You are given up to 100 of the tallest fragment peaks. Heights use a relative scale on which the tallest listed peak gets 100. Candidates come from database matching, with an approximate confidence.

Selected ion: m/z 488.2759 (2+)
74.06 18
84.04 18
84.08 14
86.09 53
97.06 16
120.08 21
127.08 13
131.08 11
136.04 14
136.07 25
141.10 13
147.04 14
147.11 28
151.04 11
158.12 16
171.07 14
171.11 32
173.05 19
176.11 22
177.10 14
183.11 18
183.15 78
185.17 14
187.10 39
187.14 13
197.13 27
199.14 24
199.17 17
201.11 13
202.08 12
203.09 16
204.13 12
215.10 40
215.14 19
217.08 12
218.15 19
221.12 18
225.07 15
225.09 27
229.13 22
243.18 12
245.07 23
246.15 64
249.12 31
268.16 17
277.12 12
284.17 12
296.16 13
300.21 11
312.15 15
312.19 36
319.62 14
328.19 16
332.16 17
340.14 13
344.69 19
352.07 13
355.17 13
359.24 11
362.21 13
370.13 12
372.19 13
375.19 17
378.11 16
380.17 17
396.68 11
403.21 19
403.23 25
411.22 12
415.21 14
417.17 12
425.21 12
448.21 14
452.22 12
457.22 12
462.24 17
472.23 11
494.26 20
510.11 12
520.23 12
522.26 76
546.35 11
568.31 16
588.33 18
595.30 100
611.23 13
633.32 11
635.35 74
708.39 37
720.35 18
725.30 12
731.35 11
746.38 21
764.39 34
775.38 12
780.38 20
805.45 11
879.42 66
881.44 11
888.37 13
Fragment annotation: y2+ +AK = 218.15, y4+ +FE = 494.26, y5+ +T = 595.30, y6+ +I = 708.39, y7+ +P = 805.45, y7++ = 403.23, b2+ +VA = 171.11, b3+ +P = 268.16, imm. E-H2O = 84.04, imm. K-NH3 = 84.08, imm. L/I = 86.09, imm. F = 120.08
Leading candidate: VAPITFEAK
Chance of being right: 95%
Modifications: none
Formula: C46H74N10O13
Calculated monoisotopic mass: 974.5437 Da
Error: -6.6 ppm
Order not fixed by the main ion series: V1-A2, F6-E7, A8-K9

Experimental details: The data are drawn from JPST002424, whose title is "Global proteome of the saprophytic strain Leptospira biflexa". Experimental condition: organism: Leptospira biflexa; strain: serovar Patoc strain Patoc 1 (Paris); fraction: gel section 5. The enzyme used for digestion was trypsin. For these measurements the instrument was Q Exactive.